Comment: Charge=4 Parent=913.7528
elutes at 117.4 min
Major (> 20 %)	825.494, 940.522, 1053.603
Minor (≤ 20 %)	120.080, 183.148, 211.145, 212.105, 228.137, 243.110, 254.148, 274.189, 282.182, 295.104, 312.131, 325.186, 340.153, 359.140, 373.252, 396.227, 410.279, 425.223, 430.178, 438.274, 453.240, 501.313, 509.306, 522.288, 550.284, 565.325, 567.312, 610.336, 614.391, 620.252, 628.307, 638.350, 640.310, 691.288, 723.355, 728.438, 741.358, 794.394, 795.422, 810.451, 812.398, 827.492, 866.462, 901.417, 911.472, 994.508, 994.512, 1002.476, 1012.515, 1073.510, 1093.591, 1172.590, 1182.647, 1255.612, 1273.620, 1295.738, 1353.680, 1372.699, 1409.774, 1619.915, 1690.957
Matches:
1. DLRNMAALSAIANLC(cam)MAVSLVLIFTYILNVSVR [0.45]
Measured neutral mass: 3650.982 Da
Ion assignments: y2 = 274.189; y14++ = 825.494; F immonium = 120.080

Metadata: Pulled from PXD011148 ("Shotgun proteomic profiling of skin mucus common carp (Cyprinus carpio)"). Sample from Cyprinus carpio. Conditions of this sample: material: skin mucus; treatment: Ichthyophthirius multifiliis exposure by cohabitation; time: 9 days post-exposure; group: exposed 9 days. The digesting enzyme was trypsin. The experiment used TripleTOF 5600 as its mass spectrometer.